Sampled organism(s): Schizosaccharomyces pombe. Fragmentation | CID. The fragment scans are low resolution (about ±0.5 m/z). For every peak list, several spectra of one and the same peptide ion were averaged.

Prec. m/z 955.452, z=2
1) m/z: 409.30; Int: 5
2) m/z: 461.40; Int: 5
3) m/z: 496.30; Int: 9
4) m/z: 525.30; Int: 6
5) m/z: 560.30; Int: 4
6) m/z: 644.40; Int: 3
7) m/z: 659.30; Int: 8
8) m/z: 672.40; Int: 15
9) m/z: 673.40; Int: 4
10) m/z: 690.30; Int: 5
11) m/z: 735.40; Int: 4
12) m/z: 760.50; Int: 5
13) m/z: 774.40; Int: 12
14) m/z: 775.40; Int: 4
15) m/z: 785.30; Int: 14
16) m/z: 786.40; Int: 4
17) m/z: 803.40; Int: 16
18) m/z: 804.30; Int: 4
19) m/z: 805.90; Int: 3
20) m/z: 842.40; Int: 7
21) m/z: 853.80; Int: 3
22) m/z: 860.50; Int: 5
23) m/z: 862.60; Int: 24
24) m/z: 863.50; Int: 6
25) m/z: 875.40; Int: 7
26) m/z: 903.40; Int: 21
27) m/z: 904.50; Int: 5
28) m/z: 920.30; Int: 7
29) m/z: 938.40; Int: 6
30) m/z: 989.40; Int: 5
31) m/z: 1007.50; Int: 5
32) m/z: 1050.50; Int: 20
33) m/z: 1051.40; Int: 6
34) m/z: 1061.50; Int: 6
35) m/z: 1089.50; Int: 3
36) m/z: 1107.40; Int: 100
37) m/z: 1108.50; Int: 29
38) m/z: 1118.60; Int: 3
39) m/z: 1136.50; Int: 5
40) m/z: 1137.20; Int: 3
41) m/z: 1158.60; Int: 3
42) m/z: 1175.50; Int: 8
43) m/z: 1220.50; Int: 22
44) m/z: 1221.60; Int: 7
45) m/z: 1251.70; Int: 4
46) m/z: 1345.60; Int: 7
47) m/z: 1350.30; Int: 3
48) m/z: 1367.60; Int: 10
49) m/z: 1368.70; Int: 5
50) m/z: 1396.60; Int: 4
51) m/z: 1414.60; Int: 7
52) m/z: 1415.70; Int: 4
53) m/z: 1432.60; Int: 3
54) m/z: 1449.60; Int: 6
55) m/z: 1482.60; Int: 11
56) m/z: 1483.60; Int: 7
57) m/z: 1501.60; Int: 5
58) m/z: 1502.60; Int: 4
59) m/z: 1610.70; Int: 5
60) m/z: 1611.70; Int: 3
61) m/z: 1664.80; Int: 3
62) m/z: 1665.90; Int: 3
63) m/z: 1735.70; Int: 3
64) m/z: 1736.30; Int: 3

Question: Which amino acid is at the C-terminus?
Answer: Residue: arginine (R).

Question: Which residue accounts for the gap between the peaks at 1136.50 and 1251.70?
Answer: The match is aspartate (D): gap 115.20, residue mass 115.03.

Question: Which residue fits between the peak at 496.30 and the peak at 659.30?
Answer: The difference is 163.00, which corresponds to tyrosine (Y), residue mass 163.06.

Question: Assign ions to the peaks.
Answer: y3 (409.30), y4 (496.30), y5 (659.30), y6 (774.40), y7 (903.40), y8 (1050.50), y9 (1107.40), y10 (1220.50), y11 (1367.60), y12 (1482.60), y14 (1610.70), y14++ (805.90), y15++ (862.60), b7 (690.30), b8 (803.40), b9 (860.50), b10 (1007.50), b11 (1136.50), b12 (1251.70), b13 (1414.60), b14 (1501.60), b15 (1664.80), b16 (1735.70), y9-H2O (1089.50), b6-H2O (525.30), b7-H2O (672.40), b8-H2O (785.30), b9-H2O (842.40), b10-H2O (989.40), b11-H2O (1118.60), b13-H2O (1396.60), b7-H2O iso1 (673.40), b8-H2O iso1 (786.40), b8 iso1 (804.30), y7 iso1 (904.50), y8 iso1 (1051.40), y9 iso1 (1108.50), y10 iso1 (1221.60), y11 iso1 (1368.70), b13 iso1 (1415.70), b14 iso1 (1502.60), y14 iso1 (1611.70), b15 iso1 (1665.90)

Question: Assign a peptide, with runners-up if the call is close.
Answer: SVLGADFIGFEDYSYAR
Assignment confidence: firm, 99%

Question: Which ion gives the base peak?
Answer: The ion at m/z 1107.40 is y9, corresponding to the last 9 residues (GFEDYSYAR), charge 1+.